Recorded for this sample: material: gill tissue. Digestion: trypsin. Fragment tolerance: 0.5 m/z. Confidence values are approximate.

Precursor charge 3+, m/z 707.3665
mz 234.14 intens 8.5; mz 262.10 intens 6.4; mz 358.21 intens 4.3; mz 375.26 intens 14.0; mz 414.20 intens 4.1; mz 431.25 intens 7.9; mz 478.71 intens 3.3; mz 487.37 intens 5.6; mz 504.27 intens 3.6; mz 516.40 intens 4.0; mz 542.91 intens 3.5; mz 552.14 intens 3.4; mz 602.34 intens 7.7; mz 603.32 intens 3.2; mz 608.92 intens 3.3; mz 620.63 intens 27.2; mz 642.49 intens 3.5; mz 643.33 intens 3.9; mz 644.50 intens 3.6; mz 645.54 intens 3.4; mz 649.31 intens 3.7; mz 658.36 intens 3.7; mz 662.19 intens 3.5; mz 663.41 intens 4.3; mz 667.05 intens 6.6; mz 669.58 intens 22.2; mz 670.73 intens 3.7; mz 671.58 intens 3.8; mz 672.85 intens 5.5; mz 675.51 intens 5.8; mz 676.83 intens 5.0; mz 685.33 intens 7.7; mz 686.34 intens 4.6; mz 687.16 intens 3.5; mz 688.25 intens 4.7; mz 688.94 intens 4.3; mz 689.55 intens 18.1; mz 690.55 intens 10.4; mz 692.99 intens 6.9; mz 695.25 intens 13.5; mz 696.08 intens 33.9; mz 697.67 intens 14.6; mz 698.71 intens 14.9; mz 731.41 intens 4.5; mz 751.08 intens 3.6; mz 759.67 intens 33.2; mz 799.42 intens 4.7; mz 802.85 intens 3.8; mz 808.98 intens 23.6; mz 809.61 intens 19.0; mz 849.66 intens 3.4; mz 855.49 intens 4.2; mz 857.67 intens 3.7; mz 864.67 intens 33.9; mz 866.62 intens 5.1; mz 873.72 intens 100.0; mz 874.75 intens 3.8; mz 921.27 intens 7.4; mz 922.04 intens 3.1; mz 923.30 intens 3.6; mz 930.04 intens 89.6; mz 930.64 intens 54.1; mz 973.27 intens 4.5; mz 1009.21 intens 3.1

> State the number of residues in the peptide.
18 residues long.

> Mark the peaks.
516.40: y4; 667.05: y11^2+; 759.67: y13^2+; 808.98: y14^2+; 873.72: y15^2+; 930.04: y16^2+; 620.63: y16^3+; 669.58: y17^3+; 262.10: b2; 375.26: b3; 504.27: b4; 802.85: b14^2+; 864.67: y15-H2O^2+; 358.21: b3-NH3; 643.33: b6-NH3; 234.14: a2

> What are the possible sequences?
1. NFIEVGKTEEEQAEQIKK (confidence 99%)

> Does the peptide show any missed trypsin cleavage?
2, C-terminal to K7 and K17.